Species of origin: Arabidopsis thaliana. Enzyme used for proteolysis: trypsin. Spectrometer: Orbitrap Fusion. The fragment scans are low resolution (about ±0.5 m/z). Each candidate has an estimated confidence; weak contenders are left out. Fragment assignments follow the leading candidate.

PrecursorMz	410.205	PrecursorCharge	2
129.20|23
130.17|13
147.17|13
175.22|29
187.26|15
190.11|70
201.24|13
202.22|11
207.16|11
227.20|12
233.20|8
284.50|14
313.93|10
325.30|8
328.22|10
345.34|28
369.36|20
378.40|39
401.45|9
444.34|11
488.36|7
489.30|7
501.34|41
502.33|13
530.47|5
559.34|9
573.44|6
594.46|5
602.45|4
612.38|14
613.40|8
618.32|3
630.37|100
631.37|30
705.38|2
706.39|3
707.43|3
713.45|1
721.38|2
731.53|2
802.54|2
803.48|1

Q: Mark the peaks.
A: {"y1 +R": 175.22, "y3 +GL": 345.34, "y4 +V": 444.34, "y5 +G": 501.34, "y6 +E": 630.37, "b1 +(ac)-M(ox)": 190.11, "y3-NH3": 328.22, "y6-H2O": 612.38, "prec-H2O++": 401.45, "y5 iso1": 502.33, "y6 iso1": 631.37}

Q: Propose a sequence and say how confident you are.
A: (ac)-M(ox)EGVGLR
Est. probability: 0.99

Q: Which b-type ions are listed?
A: b1.

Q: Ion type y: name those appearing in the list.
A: y1, y3, y4, y5 and y6.

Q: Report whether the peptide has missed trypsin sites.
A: Missed cleavages: none.